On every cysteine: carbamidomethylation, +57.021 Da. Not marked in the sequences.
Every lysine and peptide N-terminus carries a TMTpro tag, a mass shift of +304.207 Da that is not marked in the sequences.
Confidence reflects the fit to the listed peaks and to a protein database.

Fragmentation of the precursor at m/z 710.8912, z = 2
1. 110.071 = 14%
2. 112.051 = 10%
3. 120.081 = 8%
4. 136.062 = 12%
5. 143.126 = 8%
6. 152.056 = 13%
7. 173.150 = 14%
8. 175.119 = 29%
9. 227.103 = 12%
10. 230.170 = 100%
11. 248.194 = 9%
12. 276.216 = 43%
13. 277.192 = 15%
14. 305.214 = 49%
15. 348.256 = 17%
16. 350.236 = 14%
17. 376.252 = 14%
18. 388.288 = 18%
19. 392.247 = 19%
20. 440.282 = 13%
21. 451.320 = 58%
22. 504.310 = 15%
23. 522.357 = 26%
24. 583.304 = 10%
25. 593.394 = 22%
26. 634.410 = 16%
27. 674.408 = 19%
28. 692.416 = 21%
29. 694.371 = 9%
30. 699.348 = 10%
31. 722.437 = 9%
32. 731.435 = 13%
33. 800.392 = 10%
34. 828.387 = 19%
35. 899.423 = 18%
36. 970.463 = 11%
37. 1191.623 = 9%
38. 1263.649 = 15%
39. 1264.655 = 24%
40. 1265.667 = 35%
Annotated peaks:
y(1)	451.320
intact tag	305.214
y(2)	522.357
y(3)	593.394
b(4)	828.387
b(1)	392.247
b(5)	899.423
b(6)	970.463
b(3)	699.348
a(4)	800.392
y(4)	722.437
Imm-F	120.081
Match: SFCEAAK
Certainty: firm
Mods: only the fixed ones | Molecular formula: C50[13C]14H103N11[15N]4O18S | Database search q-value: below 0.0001 | Protein match: Atrial natriuretic peptide-converting enzyme (CORIN, Q9Y5Q5) | Position in protein: 214-220 | Taxon: Homo sapiens | Measured neutral mass: 1419.768 Da

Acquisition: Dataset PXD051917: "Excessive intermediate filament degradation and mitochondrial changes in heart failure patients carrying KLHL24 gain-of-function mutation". Source organism: Homo sapiens. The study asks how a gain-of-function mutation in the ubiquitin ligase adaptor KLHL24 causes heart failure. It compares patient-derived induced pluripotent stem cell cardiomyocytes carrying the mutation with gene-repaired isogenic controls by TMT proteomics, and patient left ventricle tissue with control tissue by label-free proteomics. Enzyme: trypsin. Acquisition: HCD on Orbitrap Exploris 480.